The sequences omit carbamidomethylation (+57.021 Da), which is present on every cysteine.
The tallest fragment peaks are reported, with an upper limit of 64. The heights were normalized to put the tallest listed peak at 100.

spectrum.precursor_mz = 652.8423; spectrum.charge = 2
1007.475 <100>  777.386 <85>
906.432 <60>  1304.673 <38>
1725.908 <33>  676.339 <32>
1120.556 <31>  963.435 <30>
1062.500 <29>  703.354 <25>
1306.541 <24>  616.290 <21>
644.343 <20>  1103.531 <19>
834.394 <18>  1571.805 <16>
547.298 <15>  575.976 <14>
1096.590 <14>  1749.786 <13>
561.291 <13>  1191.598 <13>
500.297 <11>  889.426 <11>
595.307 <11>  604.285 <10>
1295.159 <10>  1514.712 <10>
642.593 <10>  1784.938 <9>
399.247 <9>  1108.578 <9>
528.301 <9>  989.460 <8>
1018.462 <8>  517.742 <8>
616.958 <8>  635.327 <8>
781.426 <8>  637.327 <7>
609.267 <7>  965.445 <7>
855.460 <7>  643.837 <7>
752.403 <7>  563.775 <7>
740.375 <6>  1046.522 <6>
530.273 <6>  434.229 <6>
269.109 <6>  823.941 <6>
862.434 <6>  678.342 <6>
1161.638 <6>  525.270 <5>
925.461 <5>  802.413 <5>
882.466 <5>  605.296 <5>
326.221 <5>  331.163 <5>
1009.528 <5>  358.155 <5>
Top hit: IALTETELQMR, firm
PTMs: none; Calculated mass: 1303.6806 Da; Precursor mass error: -8.1 ppm; Cleavages seen: 7 of 10; Measured neutral mass: 1303.670 Da
Peak labels: 528.301 = b5, 530.273 = y4-NH3, 547.298 = y4, 643.837 = precursor-H2O^2+, 676.339 = y5, 740.375 = b7-H2O, 777.386 = y6, 906.432 = y7, 989.460 = y8-H2O, 1007.475 = y8, 1103.531 = y9-NH3, 1120.556 = y9, 1191.598 = y10, 1304.673 = precursor

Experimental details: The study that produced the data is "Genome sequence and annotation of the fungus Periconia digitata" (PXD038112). Origin (species): Periconia digitata. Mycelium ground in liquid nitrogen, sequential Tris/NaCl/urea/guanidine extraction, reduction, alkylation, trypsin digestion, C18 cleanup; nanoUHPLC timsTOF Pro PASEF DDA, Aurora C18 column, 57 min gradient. Sample conditions: strain: Y3 (CNCM I-4278); material: mycelium. The proteins underwent trypsin digestion. The instrument in this experiment was timsTOF Pro.